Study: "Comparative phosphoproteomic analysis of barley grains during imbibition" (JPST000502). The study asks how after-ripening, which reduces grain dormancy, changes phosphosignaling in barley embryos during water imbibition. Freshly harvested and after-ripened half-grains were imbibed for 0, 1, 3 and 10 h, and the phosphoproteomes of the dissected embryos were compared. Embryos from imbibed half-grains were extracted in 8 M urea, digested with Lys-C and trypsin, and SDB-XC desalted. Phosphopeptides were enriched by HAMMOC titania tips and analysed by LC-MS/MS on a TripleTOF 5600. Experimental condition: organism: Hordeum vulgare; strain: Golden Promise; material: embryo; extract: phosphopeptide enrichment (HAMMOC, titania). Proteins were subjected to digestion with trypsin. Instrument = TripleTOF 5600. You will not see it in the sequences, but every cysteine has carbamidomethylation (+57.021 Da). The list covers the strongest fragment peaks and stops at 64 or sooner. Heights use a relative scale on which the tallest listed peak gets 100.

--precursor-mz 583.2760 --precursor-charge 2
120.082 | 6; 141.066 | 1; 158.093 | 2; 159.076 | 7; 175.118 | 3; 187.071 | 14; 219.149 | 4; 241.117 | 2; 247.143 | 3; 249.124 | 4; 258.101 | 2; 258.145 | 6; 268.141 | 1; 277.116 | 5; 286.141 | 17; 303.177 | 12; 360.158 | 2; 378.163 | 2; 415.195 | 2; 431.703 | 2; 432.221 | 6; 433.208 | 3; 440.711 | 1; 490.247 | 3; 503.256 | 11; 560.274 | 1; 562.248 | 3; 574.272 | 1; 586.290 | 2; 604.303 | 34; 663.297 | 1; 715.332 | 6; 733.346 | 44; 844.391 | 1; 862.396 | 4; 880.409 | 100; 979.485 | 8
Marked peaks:
- 175.118: y1 +R
- 303.177: y3 +GA
- 432.221: y4 +E
- 503.256: y5 +A
- 604.303: y6 +T
- 733.346: y7 +E
- 880.409: y8 +F
- 440.711: y8²⁺
- 979.485: y9 +V
- 490.247: y9²⁺
- 187.071: b2 +DA
- 286.141: b3 +V
- 433.208: b4 +F
- 562.248: b5 +E
- 663.297: b6 +T
- 158.093: y1-NH3
- 586.290: y6-H2O
- 715.332: y7-H2O
- 862.396: y8-H2O
- 431.703: y8-H2O²⁺
- 415.195: b4-H2O
- 159.076: a2
- 258.145: a3
- 574.272: prec-H2O²⁺
- 219.149: internal-VF-CO
- 247.143: internal-VF
- 249.124: internal-FE-CO
- 277.116: internal-FE
- 378.163: internal-FET
- 120.082: immonium F
Putative peptide: DAVFETAEGAR
Assignment confidence: 0.99
Chemical formula: C49H76N14O19; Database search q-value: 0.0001; Stretches of unproven order: D1-A2, G9-A10